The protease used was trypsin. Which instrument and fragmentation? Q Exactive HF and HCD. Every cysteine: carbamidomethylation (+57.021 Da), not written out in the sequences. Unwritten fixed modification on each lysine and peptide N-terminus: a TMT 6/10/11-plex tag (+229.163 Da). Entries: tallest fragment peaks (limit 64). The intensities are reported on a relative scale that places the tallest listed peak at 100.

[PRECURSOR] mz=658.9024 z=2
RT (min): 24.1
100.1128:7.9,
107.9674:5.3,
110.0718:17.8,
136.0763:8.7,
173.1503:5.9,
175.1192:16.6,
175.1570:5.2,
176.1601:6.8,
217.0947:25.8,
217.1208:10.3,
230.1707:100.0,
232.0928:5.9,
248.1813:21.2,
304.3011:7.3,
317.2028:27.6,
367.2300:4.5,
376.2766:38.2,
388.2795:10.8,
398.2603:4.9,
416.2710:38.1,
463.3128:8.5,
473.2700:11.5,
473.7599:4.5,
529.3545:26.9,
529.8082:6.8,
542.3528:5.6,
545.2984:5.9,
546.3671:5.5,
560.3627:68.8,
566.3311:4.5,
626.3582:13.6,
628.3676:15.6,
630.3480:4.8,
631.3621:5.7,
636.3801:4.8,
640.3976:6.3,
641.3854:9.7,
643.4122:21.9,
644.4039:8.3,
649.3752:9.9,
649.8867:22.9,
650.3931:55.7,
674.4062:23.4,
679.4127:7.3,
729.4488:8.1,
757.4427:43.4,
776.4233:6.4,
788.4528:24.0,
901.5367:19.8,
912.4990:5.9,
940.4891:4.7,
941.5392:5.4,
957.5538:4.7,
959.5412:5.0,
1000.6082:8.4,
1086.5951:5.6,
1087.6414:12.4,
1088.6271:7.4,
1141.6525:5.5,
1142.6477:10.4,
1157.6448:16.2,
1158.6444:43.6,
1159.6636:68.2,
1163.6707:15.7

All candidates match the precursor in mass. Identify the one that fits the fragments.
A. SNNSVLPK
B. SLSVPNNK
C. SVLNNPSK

C, peptide SVLNNPSK. Tally of matched b and y ions: 5 for A, 4 for B and 12 for C.

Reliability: almost certain, 99%
Fragment matches:
intact tag	230.1707
b1	317.2028
y1	376.2766
a2	388.2795
b2-18	398.2603
b2	416.2710
y2	463.3128
b3	529.3545
y3-18	542.3528
y3	560.3627
precursor-18(2+)	649.8867
precursor-17(2+)	650.3931
y4	674.4062
a5	729.4488
b5	757.4427
y5	788.4528
y6	901.5367
b7	941.5392
y7	1000.6082